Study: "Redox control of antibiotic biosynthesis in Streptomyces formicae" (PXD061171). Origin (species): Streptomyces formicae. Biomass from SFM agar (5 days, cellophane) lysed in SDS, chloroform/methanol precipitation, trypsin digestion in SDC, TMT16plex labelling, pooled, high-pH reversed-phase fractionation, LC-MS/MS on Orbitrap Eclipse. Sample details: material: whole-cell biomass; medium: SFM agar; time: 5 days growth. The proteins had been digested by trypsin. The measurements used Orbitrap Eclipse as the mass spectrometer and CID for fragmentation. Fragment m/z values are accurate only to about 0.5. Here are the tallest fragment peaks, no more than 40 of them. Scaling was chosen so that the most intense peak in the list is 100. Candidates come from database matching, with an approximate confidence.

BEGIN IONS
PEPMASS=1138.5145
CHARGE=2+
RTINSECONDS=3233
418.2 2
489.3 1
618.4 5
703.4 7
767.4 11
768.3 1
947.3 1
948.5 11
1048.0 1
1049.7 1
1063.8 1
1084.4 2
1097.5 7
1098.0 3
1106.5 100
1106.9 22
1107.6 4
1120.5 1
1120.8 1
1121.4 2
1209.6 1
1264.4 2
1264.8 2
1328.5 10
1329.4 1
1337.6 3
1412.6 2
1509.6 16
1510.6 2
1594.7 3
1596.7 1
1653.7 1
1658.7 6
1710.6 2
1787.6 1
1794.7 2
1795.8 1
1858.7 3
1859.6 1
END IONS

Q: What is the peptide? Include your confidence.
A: (tmtpro)-LAEGGTDTC(cam)QGDSGGPM(ox)FR
Est. probability: 99%

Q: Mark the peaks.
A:
| m/z | ion |
|---|---|
| 418.2 | b1 |
| 489.3 | b2 |
| 618.4 | b3 |
| 767.4 | y7 |
| 768.3 | y7 M+1 |
| 948.5 | b7 |
| 1209.6 | b9 |
| 1328.5 | y12 |
| 1329.4 | y12 M+1 |
| 1337.6 | b10 |
| 1509.6 | b12 |
| 1510.6 | b12 M+1 |
| 1596.7 | b13 |
| 1653.7 | b14 |
| 1658.7 | y16 |
| 1710.6 | b15 |
| 1858.7 | y18 |
| 1859.6 | y18 M+1 |